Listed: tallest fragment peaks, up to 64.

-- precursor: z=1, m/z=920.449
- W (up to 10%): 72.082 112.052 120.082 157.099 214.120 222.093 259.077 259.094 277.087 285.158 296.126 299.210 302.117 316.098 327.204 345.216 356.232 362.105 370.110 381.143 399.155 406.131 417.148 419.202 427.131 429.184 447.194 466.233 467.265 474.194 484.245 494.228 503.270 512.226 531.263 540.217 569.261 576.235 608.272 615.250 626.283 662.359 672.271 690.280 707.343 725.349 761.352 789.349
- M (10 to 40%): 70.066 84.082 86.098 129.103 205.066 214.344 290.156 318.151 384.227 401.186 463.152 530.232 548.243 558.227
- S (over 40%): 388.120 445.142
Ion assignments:
- immonium V, 72.082
- immonium L/I, 86.098
- GGV internal, 214.120
- b2, 259.094
- GIGG internal, 285.158
- M(ox)GI internal, 318.151
- y4-H2O, 327.204
- y4, 345.216
- b4-CH4SO, 399.155
- b3, 406.131
- b4-H2O, 445.142
- EM(ox)GI internal, 447.194
- b4, 463.152
- a5, 548.243
- b5-H2O, 558.227
- b6-CH4SO, 569.261
- b5, 576.235
- b6-H2O, 615.250
- b7-CH4SO, 626.283
- y7, 662.359
- b7-H2O, 672.271
- b7, 690.280
- b8-CH4SO, 725.349
- a8, 761.352
- b8, 789.349
Sequence: EEM(ox)GIGGVL [0.99]
Chemical formula: C38H65N9O15S; Explained intensity: 47%; Backbone bonds with an ion: 6 of 8; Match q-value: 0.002; Source protein: ATP-citrate synthase (ACLY, P53396); Protein positions: 865-873; Taxon: Homo sapiens; Precursor neutral mass: 919.442 Da

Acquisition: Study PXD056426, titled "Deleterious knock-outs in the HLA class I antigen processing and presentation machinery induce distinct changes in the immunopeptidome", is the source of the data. The sample was obtained from Homo sapiens. Sample conditions: strain: HAP1; material: cultured cells; extract: HLA class I immunopeptides (W6/32 immunoprecipitation). Take into account that no protease digestion was applied to these peptides. These are HCD spectra acquired on Q Exactive HF.